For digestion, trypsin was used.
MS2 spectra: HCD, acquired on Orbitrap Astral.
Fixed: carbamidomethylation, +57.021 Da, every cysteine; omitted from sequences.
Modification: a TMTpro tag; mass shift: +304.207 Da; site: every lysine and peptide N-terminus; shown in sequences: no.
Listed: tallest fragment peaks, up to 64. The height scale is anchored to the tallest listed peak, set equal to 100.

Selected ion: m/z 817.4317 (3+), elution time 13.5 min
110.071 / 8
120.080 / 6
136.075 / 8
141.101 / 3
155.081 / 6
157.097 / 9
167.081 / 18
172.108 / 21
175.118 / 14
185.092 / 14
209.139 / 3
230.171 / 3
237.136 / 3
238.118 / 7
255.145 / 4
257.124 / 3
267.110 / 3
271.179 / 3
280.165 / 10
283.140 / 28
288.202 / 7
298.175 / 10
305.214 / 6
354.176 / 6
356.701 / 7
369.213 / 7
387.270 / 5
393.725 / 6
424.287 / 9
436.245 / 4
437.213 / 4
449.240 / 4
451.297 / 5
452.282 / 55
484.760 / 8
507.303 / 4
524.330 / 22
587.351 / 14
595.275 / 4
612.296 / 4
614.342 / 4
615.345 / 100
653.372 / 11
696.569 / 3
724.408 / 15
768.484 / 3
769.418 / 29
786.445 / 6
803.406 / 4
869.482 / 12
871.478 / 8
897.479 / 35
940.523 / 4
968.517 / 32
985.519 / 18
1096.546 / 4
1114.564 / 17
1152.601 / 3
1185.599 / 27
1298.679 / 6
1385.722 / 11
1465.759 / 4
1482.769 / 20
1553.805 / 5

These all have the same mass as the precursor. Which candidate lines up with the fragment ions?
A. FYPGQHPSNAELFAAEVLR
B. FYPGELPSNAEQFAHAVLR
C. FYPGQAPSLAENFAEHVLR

Candidate C. In terms of matched b and y ions, the counts are 9 for A, 6 for B and 22 for C.

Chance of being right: 99%
Identified fragments: {"b2": 615.35, "b1": 452.28, "b5": 897.48, "b6": 968.52, "b4": 769.42, "int(PGQ)": 283.14, "y10": 1185.60, "y4": 524.33, "y13": 1482.77, "y8": 985.52, "int(PS-H2O)": 167.08, "y9": 1114.56, "y6": 724.41, "y1": 175.12, "int(PS)": 185.09, "a2": 587.35, "a5": 869.48, "y12": 1385.72, "y5": 653.37, "int(PSL)": 298.18, "int(PSL-H2O)": 280.17, "int(PS-CO)": 157.10, "a1": 424.29, "Imm-H": 110.07, "Imm-Y": 136.08, "y7": 871.48, "int(APSL)": 369.21, "y2": 288.20, "Imm-F": 120.08, "y11": 1298.68, "int(PGQA)": 354.18, "whole tag": 305.21, "int(PG)": 155.08, "y14": 1553.81, "y3": 387.27, "a6": 940.52, "int(AEHV)": 437.21, "y4-NH3": 507.30, "int(PSLAEN)": 612.30, "b11": 1465.76, "y7^2": 436.25, "y9-H2O": 1096.55, "y2-NH3": 271.18, "int(GQA)": 257.12, "int(EH)": 267.11, "int(HV)": 237.14, "b8": 1152.60, "int(HV-CO)": 209.14}